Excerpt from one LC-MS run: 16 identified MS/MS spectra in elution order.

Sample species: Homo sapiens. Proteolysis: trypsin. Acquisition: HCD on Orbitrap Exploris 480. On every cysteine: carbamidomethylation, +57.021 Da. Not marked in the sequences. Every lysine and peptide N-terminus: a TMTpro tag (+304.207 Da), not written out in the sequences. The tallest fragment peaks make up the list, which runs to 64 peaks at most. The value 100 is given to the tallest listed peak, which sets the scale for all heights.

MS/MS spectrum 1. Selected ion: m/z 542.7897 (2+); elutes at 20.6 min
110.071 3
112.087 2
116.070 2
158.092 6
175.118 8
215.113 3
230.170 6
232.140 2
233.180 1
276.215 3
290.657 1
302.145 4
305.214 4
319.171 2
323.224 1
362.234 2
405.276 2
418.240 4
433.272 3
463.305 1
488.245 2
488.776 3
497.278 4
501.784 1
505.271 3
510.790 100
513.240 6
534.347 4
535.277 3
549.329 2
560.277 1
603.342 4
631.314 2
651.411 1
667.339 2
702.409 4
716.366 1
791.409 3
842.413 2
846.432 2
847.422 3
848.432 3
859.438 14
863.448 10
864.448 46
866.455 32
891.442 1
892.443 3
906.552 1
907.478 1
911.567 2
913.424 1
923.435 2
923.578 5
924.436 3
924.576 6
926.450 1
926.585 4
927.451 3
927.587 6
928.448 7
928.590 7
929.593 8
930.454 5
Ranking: {"GAM(ox)SVSGR": "90%"}
Modified residues: oxidation on M3; Formula: C37[13C]7H78N12[15N]2O15S; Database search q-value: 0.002; Protein: Laminin subunit alpha-5 (LAMA5, O15230)
Assignments: precursor-CH4SO++ = 510.790; y1+ = 175.118; y1-NH3+ = 158.092; y4+ = 418.240; y3-NH3+ = 302.145; b4-CH4SO+ = 603.342; b5-CH4SO+ = 702.409; whole tag = 305.214; b7-H2O+ = 892.443; y2-NH3+ = 215.113; y5+ = 505.271; b2+ = 433.272; y5-NH3+ = 488.245; a2+ = 405.276; y2+ = 232.140; b4+ = 667.339; y3+ = 319.171; b1+ = 362.234; imm(R-NH3) = 112.087

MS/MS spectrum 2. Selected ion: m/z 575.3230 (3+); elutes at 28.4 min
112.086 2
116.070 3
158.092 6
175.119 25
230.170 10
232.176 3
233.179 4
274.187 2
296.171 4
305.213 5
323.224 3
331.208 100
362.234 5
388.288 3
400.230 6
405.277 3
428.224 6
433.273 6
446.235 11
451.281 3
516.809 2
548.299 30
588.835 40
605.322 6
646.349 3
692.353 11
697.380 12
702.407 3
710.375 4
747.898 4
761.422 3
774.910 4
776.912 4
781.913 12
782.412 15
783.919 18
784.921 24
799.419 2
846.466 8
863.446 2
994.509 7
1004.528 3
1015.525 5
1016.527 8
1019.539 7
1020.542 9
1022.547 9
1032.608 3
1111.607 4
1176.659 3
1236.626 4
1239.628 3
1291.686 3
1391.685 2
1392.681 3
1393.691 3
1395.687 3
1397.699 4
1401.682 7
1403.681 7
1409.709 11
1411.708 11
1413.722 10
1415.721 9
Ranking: {"GADGSPGKDGVR": "99%"}
Modified residues: only the fixed ones; Formula: C60[13C]14H124N18[15N]4O24; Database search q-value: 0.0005; Protein: Collagen alpha-1(I) chain (COL1A1, P02452)
Assignments: y3+ = 331.208; y9++ = 588.835; b3+ = 548.299; y1+ = 175.119; b9++ = 697.380; b5+ = 692.353; y4+ = 446.235; y4-H2O+ = 428.224; b4+ = 605.322; y1-NH3+ = 158.092; b2+ = 433.273; b1+ = 362.234; whole tag = 305.213; y7+ = 1032.608; y10+ = 1291.686; y10++ = 646.349; int(PGKD) = 702.407; y9+ = 1176.659; a2+ = 405.277; y7++ = 516.809; y2+ = 274.187; imm(R-NH3) = 112.086

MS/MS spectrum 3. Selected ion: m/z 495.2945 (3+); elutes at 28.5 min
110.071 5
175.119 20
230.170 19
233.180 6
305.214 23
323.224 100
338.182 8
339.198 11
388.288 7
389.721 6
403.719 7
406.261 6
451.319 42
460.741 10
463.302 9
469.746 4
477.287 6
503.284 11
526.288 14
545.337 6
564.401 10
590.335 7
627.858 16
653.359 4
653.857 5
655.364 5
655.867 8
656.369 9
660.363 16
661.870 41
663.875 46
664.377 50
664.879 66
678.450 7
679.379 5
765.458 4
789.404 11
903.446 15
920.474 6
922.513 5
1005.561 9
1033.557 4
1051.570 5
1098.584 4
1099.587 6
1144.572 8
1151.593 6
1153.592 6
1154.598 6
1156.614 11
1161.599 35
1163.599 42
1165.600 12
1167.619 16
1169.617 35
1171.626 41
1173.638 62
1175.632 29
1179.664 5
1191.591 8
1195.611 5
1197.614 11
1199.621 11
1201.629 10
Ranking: {"TRDENIK": "99%"}
Modified residues: only the fixed ones; Formula: C51[13C]14H112N14[15N]4O20; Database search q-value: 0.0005; Protein: CD109 antigen (CD109, Q6YHK3)
Assignments: y1+ = 451.319; whole tag = 305.214; b3-NH3+ = 660.363; b5-NH3+ = 903.446; b4-NH3+ = 789.404; b3++ = 339.198; y2+ = 564.401; b5++ = 460.741; a6+ = 1005.561; b4++ = 403.719; y3+ = 678.450; b5+ = 920.474; b1+ = 406.261; b2-NH3+ = 545.337; y5+ = 922.513; b6+ = 1033.557

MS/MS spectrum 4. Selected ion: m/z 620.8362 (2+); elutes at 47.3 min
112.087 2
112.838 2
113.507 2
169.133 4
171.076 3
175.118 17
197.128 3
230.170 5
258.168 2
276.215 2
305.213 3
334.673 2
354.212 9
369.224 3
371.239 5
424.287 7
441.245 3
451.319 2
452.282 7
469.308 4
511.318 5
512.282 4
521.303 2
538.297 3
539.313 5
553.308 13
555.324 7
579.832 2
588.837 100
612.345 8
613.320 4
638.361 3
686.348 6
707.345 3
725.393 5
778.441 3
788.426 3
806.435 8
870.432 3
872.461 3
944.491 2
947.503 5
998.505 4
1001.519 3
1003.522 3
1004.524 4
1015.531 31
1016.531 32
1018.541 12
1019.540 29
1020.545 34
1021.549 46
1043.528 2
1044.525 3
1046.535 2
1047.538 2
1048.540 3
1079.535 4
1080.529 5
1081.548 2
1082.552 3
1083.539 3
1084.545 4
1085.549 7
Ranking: {"FSM(ox)PSPVR": "98%"}
Modified residues: oxidation on M3; Formula: C49[13C]7H90N12[15N]2O15S; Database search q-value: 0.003; Protein: Cartilage acidic protein 1 (CRTAC1, Q9NQ79)
Assignments: precursor-CH4SO++ = 588.837; y1+ = 175.118; y3-NH3+ = 354.212; b5-CH4SO+ = 806.435; a1+ = 424.287; y5+ = 555.324; b1+ = 452.282; b3+ = 686.348; b2+ = 539.313; a2+ = 511.318; y7-CH4SO+ = 725.393; y3+ = 371.239; b7-H2O+ = 1048.540; b5+ = 870.432; whole tag = 305.213; y5-NH3+ = 538.297; y4-NH3+ = 441.245; y6-CH4SO+ = 638.361; b2-H2O+ = 521.303; imm(R-NH3) = 112.087

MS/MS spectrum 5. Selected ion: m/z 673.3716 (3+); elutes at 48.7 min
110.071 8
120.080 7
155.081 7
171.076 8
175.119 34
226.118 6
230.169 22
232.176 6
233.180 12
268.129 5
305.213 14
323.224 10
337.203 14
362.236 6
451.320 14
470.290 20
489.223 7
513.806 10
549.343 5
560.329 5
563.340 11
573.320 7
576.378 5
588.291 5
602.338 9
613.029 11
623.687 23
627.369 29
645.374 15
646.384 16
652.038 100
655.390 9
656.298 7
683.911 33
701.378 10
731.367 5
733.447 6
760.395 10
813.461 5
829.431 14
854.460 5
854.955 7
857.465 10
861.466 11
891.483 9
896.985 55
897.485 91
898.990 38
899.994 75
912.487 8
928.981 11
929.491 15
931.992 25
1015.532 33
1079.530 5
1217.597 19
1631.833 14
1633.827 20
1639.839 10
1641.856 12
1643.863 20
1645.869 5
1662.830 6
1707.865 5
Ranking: {"KSDSVQLVCM(ox)AR": "90%"}
Modified residues: oxidation on M10; Formula: C72[13C]14H150N20[15N]4O26S2; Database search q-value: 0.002; Protein: Matrix-remodeling-associated protein 5 (MXRA5, Q9NR99)
Assignments: precursor-CH4SO+++ = 652.038; y1+ = 175.119; b7++ = 683.911; y9-CH4SO+ = 1015.532; b6++ = 627.369; b3++ = 470.290; y11-CH4SO+ = 1217.597; y7-CH4SO+ = 829.431; whole tag = 305.213; b5++ = 563.340; b4++ = 513.806; y6-CH4SO+ = 701.378; y4-CH4SO+ = 489.223; b8++ = 733.447; b9++ = 813.461; y5-CH4SO+ = 588.291; y9+ = 1079.530

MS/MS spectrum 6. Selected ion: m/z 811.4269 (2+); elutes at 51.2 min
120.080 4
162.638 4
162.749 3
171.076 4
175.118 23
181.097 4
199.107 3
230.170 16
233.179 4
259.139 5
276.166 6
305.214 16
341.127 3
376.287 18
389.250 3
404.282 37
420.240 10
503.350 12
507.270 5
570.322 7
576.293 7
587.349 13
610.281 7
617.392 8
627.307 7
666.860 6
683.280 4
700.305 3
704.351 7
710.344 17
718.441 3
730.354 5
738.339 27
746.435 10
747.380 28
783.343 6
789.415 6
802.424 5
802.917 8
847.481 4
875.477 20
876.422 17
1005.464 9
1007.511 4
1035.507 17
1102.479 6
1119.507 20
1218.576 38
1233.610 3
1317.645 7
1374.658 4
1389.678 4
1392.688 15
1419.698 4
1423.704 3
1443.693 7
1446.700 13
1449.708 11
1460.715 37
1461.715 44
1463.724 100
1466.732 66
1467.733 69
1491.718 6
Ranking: {"VVNEECPTITR": "99%"}
Modified residues: only the fixed ones; Formula: C62[13C]7H117N17[15N]2O23S; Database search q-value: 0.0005; Protein: Adipocyte enhancer-binding protein 1 (AEBP1, Q8IUX7)
Assignments: y10+ = 1218.576; b1+ = 404.282; y6+ = 747.380; y1+ = 175.118; b5+ = 875.477; y9+ = 1119.507; a1+ = 376.287; y7+ = 876.422; b6+ = 1035.507; whole tag = 305.214; y5+ = 587.349; b2+ = 503.350; b4+ = 746.435; y8+ = 1005.464; b3+ = 617.392; precursor-NH3++ = 802.917; y5-NH3+ = 570.322; y9-NH3+ = 1102.479; y2+ = 276.166; y6-NH3+ = 730.354; precursor-H2O++ = 802.424; y2-NH3+ = 259.139; a6+ = 1007.511; a5+ = 847.481; y3+ = 389.250; b8+ = 1233.610; a4+ = 718.441

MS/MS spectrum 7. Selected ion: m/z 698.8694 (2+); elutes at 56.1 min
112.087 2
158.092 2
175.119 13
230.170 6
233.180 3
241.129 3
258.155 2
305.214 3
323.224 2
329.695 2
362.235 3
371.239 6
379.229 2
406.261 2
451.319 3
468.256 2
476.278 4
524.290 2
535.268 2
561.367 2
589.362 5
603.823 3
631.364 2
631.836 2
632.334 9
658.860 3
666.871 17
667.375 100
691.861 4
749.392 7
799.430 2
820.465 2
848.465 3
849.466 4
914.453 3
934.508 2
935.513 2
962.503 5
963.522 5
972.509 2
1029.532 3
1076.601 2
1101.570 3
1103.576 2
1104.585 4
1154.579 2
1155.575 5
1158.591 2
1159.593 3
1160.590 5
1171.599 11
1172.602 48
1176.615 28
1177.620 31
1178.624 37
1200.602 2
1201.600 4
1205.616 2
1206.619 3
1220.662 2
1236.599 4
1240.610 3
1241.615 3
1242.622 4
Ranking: {"GNLCVNLM(ox)R": "90%"}
Modified residues: oxidation on M8; Formula: C51[13C]7H102N16[15N]2O17S2; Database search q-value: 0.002; Protein: Complement C1q subcomponent subunit B (C1QB, P02746)
Assignments: precursor-CH4SO++ = 666.871; y1+ = 175.119; b4+ = 749.392; y3-CH4SO+ = 371.239; b3+ = 589.362; b6+ = 962.503; b2+ = 476.278; b5+ = 848.465; whole tag = 305.214; b1+ = 362.235; y2-CH4SO+ = 258.155; y1-NH3+ = 158.092; imm(R-NH3) = 112.087; a6+ M+1 = 935.513; a3+ = 561.367; a5+ = 820.465; a6+ = 934.508

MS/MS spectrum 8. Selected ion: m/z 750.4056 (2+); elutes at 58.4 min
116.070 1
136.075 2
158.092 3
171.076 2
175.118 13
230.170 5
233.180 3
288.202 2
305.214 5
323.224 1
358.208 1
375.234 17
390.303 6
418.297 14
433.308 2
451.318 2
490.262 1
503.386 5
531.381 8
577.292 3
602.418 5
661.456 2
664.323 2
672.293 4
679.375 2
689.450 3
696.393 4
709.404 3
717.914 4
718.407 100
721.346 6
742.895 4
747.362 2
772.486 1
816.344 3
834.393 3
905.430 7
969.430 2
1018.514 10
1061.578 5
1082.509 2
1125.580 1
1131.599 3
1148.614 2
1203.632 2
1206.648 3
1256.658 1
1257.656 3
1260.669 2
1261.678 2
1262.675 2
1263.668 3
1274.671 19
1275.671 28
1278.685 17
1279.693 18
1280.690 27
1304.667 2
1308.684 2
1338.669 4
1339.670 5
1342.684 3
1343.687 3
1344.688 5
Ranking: {"LIASM(ox)SSDSLR": "99%"}
Modified residues: oxidation on M5; Formula: C56[13C]7H111N15[15N]2O22S; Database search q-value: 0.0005; Protein: Coagulation factor XIII A chain (F13A1, P00488)
Assignments: precursor-CH4SO++ = 718.407; y3+ = 375.234; b1+ = 418.297; y1+ = 175.118; y10-CH4SO+ = 1018.514; b2+ = 531.381; y9-CH4SO+ = 905.430; a1+ = 390.303; b3+ = 602.418; a2+ = 503.386; whole tag = 305.214; b8-CH4SO+ = 1061.578; y8-CH4SO+ = 834.393; b4+ = 689.450; y1-NH3+ = 158.092; y5+ = 577.292; y2+ = 288.202; y6+ = 664.323; a4+ = 661.456; y9+ = 969.430; y7-CH4SO+ = 747.362; y10+ = 1082.509; b9-CH4SO+ = 1148.614; b8+ = 1125.580; y4+ = 490.262; b5-CH4SO+ = 772.486; y3-NH3+ = 358.208

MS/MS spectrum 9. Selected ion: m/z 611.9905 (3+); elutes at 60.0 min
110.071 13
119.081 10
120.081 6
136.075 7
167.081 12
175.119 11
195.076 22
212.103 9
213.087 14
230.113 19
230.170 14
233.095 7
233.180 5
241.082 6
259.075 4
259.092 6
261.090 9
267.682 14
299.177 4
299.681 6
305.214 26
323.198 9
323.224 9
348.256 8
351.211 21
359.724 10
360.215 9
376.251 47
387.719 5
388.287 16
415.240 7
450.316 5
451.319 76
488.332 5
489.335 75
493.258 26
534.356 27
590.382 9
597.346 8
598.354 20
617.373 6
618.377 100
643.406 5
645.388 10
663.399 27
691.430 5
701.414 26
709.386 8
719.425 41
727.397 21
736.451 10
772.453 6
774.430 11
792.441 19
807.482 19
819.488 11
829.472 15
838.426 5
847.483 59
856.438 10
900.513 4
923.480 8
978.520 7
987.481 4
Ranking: {"ALETQMEEM(ox)K": "99%"}
Modified residues: oxidation on M9; Formula: C65[13C]14H134N14[15N]4O26S2; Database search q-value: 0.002; Protein: Myosin-11 (MYH11, P35749)
Assignments: b3+ = 618.377; y1+ = 451.319; b2+ = 489.335; b5+ = 847.483; b1+ = 376.251; b4+ = 719.425; y3-CH4SO+ = 663.399; y2-CH4SO+ = 534.356; whole tag = 305.214; b4-H2O+ = 701.414; y3+ = 727.397; y2+ = 598.354; int(TQ) = 230.113; y4-CH4SO+ = 792.441; b5-H2O+ = 829.472; y2-CH4SO++ = 267.682; a5+ = 819.488; y4+ = 856.438; int(ME) = 261.090; a3+ = 590.382; int(TQ-H2O) = 212.103; y5-CH4SO+ = 923.480; y3-H2O+ = 709.386; a1+ = 348.256; int(ME-CO) = 233.095; b6+ = 978.520; int(EE-H2O) = 241.082; y2++ = 299.681; int(EE) = 259.092; a4+ = 691.430; y4-H2O+ = 838.426; y5+ = 987.481
Probable second peptide in the scan: ALPGEQQPLHALTR (3+, m/z 612.35): y1+ = 175.119; y5+ = 597.346; b4+ = 643.406; b5+ = 772.453; y7+ = 807.482; b6+ = 900.513

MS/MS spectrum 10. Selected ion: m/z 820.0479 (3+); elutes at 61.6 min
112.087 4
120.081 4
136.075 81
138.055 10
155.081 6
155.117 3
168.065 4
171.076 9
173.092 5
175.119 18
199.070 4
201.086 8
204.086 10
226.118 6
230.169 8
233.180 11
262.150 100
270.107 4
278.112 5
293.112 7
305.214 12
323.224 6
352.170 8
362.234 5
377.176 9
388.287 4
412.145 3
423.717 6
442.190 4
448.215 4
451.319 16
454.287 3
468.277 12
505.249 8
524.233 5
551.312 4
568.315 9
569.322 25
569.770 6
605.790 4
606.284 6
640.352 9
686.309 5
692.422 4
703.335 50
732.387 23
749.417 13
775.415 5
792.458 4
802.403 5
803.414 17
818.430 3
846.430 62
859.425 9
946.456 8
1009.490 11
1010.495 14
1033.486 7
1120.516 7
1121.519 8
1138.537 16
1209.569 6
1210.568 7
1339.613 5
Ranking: {"YTYNYEAESSSGVPGTADSR": "99%"}
Modified residues: only the fixed ones; Formula: C99[13C]7H157N25[15N]2O40; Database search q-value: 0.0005; Protein: Apolipoprotein B-100 (APOB, P04114)
Assignments: y2+ = 262.150; imm(Y) = 136.075; b4+ = 846.430; y7+ = 703.335; b2+ = 569.322; b3+ = 732.387; y1+ = 175.119; b6+ = 1138.537; b5+ M+1 = 1010.495; b1+ = 468.277; whole tag = 305.214; b5+ = 1009.490; y9+ = 859.425; y3+ = 377.176; int(EA) = 201.086; y7++ = 352.170; y10+ = 946.456; b6-NH3+ = 1121.519; int(YE) = 293.112; y12+ = 1120.516; b7+ M+1 = 1210.568; y11+ = 1033.486; b7+ = 1209.569; int(PG) = 155.081; y6+ = 606.284; y7-NH3+ = 686.309; int(TA) = 173.092; int(YN) = 278.112; y8+ = 802.403; imm(R-NH3) = 112.087; y4+ = 448.215; b2-H2O+ = 551.312; int(PGTAD) = 442.190; a4+ = 818.430

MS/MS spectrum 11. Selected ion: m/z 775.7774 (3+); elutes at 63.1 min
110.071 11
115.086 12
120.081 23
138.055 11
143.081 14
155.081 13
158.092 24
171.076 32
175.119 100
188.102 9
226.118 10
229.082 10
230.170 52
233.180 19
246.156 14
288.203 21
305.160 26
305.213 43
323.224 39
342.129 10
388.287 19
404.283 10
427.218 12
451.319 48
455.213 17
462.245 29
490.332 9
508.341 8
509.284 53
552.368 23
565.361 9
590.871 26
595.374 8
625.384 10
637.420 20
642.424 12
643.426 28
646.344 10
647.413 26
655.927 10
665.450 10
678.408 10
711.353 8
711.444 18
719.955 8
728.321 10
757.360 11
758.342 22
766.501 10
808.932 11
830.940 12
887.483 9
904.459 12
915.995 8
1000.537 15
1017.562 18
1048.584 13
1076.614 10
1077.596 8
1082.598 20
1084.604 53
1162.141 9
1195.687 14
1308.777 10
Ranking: {"TSPGRVDLPGSSTTLTK": "90%"}
Modified residues: only the fixed ones; Formula: C88[13C]14H175N23[15N]4O33; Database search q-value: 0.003; Protein: Sorbin and SH3 domain-containing protein 2 (SORBS2, O94875)
Assignments: b7++ = 509.284; y1+ = 451.319; whole tag = 305.213; y2+ = 552.368; b7+ = 1017.562; b7-NH3+ = 1000.537; y9+ = 1195.687; b14++ = 830.940; y10+ = 1308.777; y4+ = 766.501; y3+ = 665.450; b15++ = 887.483

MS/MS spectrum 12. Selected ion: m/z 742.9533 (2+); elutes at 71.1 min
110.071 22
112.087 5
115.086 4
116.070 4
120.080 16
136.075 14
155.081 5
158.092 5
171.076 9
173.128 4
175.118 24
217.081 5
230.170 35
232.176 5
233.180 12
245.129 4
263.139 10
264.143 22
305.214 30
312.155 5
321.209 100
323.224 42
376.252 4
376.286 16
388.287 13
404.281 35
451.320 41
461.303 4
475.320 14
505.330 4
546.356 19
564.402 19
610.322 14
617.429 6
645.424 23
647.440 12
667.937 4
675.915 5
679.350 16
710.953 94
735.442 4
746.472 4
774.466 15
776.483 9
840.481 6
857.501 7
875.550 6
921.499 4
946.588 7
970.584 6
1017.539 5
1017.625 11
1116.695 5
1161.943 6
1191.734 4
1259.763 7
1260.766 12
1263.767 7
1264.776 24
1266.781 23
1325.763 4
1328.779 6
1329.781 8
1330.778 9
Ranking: {"VAAVEM(ox)LK": "99%"}
Modified residues: oxidation on M6; Formula: C54[13C]14H119N11[15N]4O18S; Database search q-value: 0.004; Protein: Unconventional myosin-Id (MYO1D, O94832)
Assignments: precursor-CH4SO++ = 710.953; y1+ = 451.320; b1+ = 404.281; whole tag = 305.214; b4+ = 645.424; b3+ = 546.356; y2+ = 564.402; a1+ = 376.286; b5+ = 774.466; b2+ = 475.320; y3-CH4SO+ = 647.440; y7-CH4SO+ = 1017.625; y4-CH4SO+ = 776.483; y6-CH4SO+ = 946.588; b6-CH4SO+ = 857.501; y4+ = 840.481; y5-CH4SO+ = 875.550; b7-CH4SO+ = 970.584; a4+ = 617.429; b6+ = 921.499; a5+ = 746.472

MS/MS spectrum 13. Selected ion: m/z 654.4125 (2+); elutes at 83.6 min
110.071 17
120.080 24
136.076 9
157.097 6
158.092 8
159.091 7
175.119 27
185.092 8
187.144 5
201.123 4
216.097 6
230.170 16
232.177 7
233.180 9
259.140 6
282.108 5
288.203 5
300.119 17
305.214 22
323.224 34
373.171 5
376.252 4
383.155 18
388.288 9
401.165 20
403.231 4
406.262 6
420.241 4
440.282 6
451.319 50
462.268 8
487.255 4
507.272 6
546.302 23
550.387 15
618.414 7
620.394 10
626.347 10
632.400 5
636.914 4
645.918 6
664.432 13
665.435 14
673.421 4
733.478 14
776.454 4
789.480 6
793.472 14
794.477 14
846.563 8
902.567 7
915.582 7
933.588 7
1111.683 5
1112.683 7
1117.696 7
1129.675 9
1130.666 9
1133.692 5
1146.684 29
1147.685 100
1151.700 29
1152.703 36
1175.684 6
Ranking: {"TLTLLSVTR": "90%"}
Modified residues: only the fixed ones; Formula: C52[13C]7H107N13[15N]2O17; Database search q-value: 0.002
Assignments: y1+ = 175.119; whole tag = 305.214; b4+ = 733.478; b3+ = 620.394; y1-NH3+ = 158.092; y4+ = 462.268; b5+ = 846.563; b6+ = 933.588; y8+ = 902.567; b6-H2O+ = 915.582; b1+ = 406.262; y2-NH3+ = 259.140; y7+ = 789.480

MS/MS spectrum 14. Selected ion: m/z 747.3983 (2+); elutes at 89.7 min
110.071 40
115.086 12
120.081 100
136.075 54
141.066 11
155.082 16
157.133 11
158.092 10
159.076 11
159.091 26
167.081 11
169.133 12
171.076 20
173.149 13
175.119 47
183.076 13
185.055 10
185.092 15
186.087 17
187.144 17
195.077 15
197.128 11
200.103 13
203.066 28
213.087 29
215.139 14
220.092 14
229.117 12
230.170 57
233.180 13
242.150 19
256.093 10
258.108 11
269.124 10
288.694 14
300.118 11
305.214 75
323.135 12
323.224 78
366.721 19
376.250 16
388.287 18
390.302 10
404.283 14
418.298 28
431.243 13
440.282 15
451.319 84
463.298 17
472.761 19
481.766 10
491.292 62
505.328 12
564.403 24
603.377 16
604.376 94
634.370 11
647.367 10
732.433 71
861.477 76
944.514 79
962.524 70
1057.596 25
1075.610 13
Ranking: {"WIQETIQANS": "99%"}
Modified residues: only the fixed ones; Formula: C60[13C]7H105N15[15N]2O21; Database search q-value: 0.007; Protein: Kallikrein-5 (KLK5, Q9Y337)
Assignments: b2+ = 604.376; b5-H2O+ = 944.514; b4+ = 861.477; whole tag = 305.214; b3+ = 732.433; b5+ = 962.524; b1+ = 491.292; y2-NH3+ = 203.066; imm(W) = 159.091; b6-H2O+ = 1057.596; a1+ = 463.298; y2+ = 220.092; b6+ = 1075.610

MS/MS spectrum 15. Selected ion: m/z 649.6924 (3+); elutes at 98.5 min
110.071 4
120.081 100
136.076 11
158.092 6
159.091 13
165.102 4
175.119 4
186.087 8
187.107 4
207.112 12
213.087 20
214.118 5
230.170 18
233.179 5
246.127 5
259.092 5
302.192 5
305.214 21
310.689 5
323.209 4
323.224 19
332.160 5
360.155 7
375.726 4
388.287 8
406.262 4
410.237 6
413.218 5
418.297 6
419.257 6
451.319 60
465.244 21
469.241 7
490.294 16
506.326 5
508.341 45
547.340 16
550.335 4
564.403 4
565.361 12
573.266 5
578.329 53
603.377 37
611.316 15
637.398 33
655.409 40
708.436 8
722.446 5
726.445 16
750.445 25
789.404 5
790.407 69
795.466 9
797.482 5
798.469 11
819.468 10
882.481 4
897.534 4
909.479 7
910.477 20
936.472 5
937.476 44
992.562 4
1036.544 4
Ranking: {"CIPDFVNAAFGK": "99%"}
Modified residues: only the fixed ones; Formula: C77[13C]14H141N17[15N]4O23S; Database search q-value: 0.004; Protein: Netrin-1 (NTN1, O95631)
Assignments: imm(F) = 120.081; b4+ = 790.407; y1+ = 451.319; b2+ = 578.329; y2+ = 508.341; b5+ = 937.476; y3+ = 655.409; y3-H2O+ = 637.398; b1+ = 465.244; whole tag = 305.214; int(PD) = 213.087; y4+ = 726.445; y4-H2O+ = 708.436; int(NA) = 186.087; int(PDF) = 360.155; a5+ = 909.479; int(NA-CO) = 158.092; y5+ = 797.482; int(VN) = 214.118; int(PDFVN) = 573.266; a2+ = 550.335; b6+ = 1036.544

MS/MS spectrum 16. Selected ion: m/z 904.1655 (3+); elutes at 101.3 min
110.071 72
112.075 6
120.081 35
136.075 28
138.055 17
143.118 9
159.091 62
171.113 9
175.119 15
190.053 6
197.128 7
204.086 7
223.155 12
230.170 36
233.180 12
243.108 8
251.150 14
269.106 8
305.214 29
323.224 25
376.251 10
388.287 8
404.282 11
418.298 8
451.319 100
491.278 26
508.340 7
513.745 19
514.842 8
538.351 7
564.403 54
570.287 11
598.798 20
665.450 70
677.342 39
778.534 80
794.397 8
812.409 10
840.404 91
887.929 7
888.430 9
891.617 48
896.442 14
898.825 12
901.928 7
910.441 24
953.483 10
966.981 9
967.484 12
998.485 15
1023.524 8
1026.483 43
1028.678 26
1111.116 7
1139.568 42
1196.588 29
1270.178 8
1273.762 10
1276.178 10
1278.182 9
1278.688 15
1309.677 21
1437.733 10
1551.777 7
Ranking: {"ADGEYWLGLQNMHLLTLK": "99%"}
Modified residues: only the fixed ones; Formula: C112[13C]14H198N26[15N]4O33S; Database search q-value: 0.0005; Protein: Microfibril-associated glycoprotein 4 (MFAP4, P55083)
Assignments: y1+ = 451.319; b5+ = 840.404; y4+ = 778.534; imm(H) = 110.071; y3+ = 665.450; imm(W) = 159.091; y2+ = 564.403; y5+ = 891.617; b6+ = 1026.483; b7+ = 1139.568; b4+ = 677.342; whole tag = 305.214; b8+ = 1196.588; imm(Y) = 136.075; y6+ = 1028.678; b2+ = 491.278; b13++ = 910.441; b9+ = 1309.677; a6+ = 998.485; int(HL) = 251.150; b14++ M+1 = 967.484; int(HL-CO) = 223.155; b1+ = 376.251; b10+ = 1437.733; y8+ = 1273.762; a5+ = 812.409; int(LG) = 171.113; int(LG-CO) = 143.118; b14++ = 966.981; b15++ = 1023.524; int(MH) = 269.106; int(QN) = 243.108; y6++ = 514.842; b11+ = 1551.777; b13-NH3++ = 901.928